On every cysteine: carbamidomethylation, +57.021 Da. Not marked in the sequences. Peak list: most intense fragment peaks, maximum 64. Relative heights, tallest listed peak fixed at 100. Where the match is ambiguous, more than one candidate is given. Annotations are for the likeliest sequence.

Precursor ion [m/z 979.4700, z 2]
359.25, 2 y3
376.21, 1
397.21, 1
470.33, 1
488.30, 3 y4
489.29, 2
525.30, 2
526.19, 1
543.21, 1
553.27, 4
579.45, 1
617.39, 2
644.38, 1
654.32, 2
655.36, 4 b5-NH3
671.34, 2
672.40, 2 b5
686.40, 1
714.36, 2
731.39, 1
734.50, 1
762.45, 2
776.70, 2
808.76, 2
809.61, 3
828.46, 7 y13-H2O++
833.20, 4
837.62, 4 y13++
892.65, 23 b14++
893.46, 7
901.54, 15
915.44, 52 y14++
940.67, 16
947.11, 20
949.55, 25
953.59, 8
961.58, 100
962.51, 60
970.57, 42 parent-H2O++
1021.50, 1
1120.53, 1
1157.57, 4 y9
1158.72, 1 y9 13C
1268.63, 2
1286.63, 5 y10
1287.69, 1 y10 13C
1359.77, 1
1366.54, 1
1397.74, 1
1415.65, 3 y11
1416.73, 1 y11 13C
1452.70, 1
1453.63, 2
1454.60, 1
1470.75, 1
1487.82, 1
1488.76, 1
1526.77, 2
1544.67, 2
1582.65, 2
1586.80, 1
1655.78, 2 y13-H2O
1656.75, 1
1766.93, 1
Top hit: QREEEERQQQEEALR
Posterior probability: 99%
Modifications: none
Molecular formula: C77H128N28O32
Precursor mass error: +0.3 ppm
Cleavages seen: 8 of 14
Protein's organism: Homo sapiens

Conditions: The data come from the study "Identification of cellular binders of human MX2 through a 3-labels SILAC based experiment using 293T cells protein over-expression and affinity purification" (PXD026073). Biological source: Homo sapiens. Sample conditions: strain: 293T; material: cell lysate; extract: streptavidin affinity purification. Digestion: trypsin. Source instrument: LTQ Orbitrap Velos. Fragment m/z values are accurate only to about 0.5.